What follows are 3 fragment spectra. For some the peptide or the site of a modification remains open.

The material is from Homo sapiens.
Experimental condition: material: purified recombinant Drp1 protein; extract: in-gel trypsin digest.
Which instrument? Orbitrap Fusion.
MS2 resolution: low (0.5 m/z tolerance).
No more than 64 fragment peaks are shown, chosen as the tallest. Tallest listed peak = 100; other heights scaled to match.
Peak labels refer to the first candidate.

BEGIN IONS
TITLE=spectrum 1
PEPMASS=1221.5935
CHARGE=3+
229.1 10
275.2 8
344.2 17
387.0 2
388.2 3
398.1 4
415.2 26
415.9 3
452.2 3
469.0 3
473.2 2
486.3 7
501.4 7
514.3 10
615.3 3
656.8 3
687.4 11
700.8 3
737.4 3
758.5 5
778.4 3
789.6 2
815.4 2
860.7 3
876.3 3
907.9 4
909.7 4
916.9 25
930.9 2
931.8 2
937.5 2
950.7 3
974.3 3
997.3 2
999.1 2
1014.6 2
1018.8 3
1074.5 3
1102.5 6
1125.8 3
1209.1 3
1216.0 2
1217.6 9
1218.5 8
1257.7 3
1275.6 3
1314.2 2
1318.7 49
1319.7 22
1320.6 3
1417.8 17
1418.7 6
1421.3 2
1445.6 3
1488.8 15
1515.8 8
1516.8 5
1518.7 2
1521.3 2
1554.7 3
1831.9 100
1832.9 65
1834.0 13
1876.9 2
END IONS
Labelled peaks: none made
Matches: none found
Measured neutral mass: 3661.759 Da

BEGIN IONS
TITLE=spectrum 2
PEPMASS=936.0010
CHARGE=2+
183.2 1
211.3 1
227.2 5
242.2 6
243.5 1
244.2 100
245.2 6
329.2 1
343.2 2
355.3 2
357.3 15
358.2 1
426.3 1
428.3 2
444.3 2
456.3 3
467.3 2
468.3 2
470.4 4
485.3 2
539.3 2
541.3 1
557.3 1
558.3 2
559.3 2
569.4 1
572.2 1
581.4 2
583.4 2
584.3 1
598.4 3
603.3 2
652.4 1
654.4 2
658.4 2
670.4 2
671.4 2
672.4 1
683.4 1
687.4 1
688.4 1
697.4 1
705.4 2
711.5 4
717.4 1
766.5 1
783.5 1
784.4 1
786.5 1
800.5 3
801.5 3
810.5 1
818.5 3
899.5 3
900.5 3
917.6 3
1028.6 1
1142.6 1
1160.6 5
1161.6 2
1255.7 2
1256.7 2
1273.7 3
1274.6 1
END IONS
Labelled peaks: none made
Matches: none found
Measured neutral mass: 1869.987 Da

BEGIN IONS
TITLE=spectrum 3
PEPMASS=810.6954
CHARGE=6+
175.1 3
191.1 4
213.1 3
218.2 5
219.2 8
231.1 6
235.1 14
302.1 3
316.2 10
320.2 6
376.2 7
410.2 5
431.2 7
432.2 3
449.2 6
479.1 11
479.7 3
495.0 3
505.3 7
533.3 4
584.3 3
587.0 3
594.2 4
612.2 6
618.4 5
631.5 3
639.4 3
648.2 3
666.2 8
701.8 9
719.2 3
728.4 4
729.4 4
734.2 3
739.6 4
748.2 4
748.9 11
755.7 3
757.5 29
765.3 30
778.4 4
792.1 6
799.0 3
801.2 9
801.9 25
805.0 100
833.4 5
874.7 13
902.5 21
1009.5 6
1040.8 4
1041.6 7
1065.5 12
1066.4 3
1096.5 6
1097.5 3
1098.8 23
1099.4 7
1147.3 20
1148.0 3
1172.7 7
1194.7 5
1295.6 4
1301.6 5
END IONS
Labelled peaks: none made
Matches: unassigned
Measured neutral mass: 4858.129 Da